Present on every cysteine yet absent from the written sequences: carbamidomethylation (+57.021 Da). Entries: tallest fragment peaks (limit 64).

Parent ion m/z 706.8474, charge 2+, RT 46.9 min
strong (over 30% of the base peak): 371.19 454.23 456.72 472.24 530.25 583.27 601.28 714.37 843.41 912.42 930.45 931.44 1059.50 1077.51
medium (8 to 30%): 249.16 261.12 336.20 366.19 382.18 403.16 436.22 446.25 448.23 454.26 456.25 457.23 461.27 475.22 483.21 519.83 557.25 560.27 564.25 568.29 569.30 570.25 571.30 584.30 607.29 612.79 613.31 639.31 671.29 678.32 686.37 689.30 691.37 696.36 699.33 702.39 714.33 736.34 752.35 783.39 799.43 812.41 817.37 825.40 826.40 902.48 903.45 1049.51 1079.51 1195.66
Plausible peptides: {"ETLQELESFFAV": "99%"}
PTMs: none
Theoretical neutral mass: 1411.6871 Da
Explained intensity: 47%
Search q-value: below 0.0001
Neutral mass: 1411.680 Da
Residues whose order the peaks leave open: E1-Q4, F10-V12
Annotated peaks:
- y3, 336.20
- int LQE, 371.19
- b4-18, 454.23
- b4, 472.24
- b5-18, 583.27
- b5, 601.28
- a6, 686.37
- b6-18, 696.36
- y6, 699.33
- b6, 714.37
- y7, 812.41
- b7-18, 825.40
- b7-18 13C, 826.40
- b7, 843.41
- b8-18, 912.42
- b8, 930.45
- a9, 1049.51
- b9-18, 1059.50
- b9, 1077.51

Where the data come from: Taxonomy: Flavobacterium sp. F52. The proteins had been digested by trypsin. Instrument: Orbitrap Fusion.